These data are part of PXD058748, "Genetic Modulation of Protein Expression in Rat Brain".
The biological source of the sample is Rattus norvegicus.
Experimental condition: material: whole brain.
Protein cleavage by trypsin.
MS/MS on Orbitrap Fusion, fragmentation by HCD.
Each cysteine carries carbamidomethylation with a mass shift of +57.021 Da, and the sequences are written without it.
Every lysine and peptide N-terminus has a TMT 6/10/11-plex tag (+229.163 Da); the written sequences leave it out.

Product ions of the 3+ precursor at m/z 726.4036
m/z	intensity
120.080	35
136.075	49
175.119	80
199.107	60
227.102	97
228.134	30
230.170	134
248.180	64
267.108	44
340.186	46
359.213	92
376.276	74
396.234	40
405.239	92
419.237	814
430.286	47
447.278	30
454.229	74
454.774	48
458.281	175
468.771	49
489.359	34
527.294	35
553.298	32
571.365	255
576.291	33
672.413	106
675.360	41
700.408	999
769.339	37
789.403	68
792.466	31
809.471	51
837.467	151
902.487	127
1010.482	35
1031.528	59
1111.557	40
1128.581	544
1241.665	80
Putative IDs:
1) EVLEHVIPELNVQCLR | 0.99
Mods: only the fixed ones
Monoisotopic mass: 2176.1877 Da
Error: +0.6 ppm
Share of listed intensity explained: 88%
Cleavages seen: 13 of 15
Neutral mass: 2176.189 Da
Residues whose order the peaks leave open: Q13-L15
Annotated peaks: {"b4": 700.408, "b5 2+": 419.237, "y9": 1128.581, "b3": 571.365, "b2": 458.281, "b5": 837.467, "tag ion": 230.170, "y7": 902.487, "a4": 672.413, "internal-PE": 227.102, "b1": 359.213, "y10": 1241.665, "y1": 175.119, "internal-PELN": 454.229, "y6": 789.403, "internal-PE-CO": 199.107, "y8": 1031.528, "a5": 809.471, "b6 2+": 468.771, "a2": 430.286, "internal-IPE": 340.186, "internal-EH": 267.108, "y5": 675.360, "y9-NH3": 1111.557, "y4": 576.291, "internal-PELNV": 553.298, "internal-LN": 228.134}